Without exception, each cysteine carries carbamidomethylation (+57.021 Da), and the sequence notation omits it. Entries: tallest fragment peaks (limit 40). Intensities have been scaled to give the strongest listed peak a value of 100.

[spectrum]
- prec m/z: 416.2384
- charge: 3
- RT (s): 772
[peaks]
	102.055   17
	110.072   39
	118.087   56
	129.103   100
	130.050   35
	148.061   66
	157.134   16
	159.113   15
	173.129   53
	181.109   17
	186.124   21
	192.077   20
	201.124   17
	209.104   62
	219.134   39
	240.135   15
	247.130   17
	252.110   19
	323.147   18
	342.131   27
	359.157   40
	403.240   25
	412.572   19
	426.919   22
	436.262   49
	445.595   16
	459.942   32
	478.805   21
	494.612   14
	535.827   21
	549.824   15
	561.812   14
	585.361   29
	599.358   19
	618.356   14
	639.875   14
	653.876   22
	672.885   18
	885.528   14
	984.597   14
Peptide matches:
1) KDDQKVKSVTV: 0.90
Calculated monoisotopic mass: 1245.6929 Da
Mass error: +0.4 ppm
Share of listed intensity explained: 21%
Bonds covered: 3 of 10
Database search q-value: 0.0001
Source protein: E3 ubiquitin-protein ligase RBBP6 (RBBP6, Q7Z6E9)
Position in protein: 1782-1792
Taxon: Homo sapiens
Neutral mass: 1245.693 Da
Order not fixed by the main ion series: K1-D3, Q4-V9
Peak assignments: y1 = 118.087, y8-NH3++ = 436.262, b3 = 359.157, y2 = 219.134, b3-NH3 = 342.131, y2-H2O = 201.124

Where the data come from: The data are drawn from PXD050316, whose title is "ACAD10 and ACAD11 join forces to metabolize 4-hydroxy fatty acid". The sample is from Homo sapiens. Conditions of this sample: material: cell lysate affinity pull-down; extract: anti-HA pull-down. Digested with Glu-C. Acquisition: HCD on Orbitrap Fusion Lumos.